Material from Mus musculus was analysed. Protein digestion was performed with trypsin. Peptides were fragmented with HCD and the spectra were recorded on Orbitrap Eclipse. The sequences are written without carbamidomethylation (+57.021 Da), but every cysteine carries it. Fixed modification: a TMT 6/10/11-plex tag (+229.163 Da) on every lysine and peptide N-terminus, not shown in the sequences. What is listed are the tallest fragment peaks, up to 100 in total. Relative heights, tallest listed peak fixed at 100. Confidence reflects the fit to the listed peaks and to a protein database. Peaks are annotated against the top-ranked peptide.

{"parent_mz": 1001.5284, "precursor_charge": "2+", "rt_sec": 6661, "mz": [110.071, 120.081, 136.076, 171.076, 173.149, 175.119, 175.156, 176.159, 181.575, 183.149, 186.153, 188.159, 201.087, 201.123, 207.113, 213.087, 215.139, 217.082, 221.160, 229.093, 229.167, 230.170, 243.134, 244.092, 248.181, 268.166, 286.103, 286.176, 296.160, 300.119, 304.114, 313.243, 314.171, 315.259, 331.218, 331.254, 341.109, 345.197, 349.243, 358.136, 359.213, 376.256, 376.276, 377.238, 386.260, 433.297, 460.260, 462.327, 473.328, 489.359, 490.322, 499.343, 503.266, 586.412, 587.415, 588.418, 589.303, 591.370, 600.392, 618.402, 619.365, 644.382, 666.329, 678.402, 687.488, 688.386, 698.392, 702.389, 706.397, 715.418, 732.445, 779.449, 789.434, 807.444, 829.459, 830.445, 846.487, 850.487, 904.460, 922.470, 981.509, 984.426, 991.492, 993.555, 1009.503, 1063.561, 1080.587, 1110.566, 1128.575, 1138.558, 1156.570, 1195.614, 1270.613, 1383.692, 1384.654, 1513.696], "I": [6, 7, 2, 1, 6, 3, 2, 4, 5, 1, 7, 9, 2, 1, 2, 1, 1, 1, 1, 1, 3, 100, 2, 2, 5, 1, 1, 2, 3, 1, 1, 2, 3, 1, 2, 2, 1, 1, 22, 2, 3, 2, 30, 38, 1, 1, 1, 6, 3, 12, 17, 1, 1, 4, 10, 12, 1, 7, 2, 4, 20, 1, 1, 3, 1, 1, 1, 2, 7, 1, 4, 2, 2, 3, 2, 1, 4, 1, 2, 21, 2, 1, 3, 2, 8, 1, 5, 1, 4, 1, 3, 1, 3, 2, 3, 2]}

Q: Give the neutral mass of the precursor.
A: Multiplying (m/z − 1.00728) by 2 gives a neutral mass of 2001.042 Da.

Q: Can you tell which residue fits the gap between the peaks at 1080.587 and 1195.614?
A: The distance between the peaks is 115.027, which fits the residue mass of aspartate (D), 115.027.

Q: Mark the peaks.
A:
376.276	y(1)
489.359	y(2)
618.402	y(3)
732.445	y(4)
846.487	y(5)
993.555	y(6)
1080.587	y(7)
1195.614	y(8)
1383.692	y(10)
377.238	b(1)
490.322	b(2)
619.365	b(3)
706.397	b(4)
807.444	b(5)
922.470	b(6)
1009.503	b(7)
1156.570	b(8)
1270.613	b(9)
1384.654	b(10)
1513.696	b(11)
600.392	y(3)-H2O
715.418	y(4)-NH3
829.459	y(5)-NH3
1063.561	y(7)-NH3
589.303	y(8)-H2O++
688.386	b(4)-H2O
789.434	b(5)-H2O
904.460	b(6)-H2O
991.492	b(7)-H2O
1138.558	b(8)-H2O
349.243	a(1)
462.327	a(2)
591.370	a(3)
678.402	a(4)
779.449	a(5)
981.509	a(7)
1128.575	a(8)
215.139	int(LE-CO)
217.082	int(ES)
229.093	int(NN)
243.134	int(LE)
244.092	int(NE)
286.103	int(STD-H2O)
304.114	int(STD)
358.136	int(NNE)
120.081	immonium F
230.170	cleaved tag

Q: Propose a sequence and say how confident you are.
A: FLESTDSFNNELK
Match confidence: confident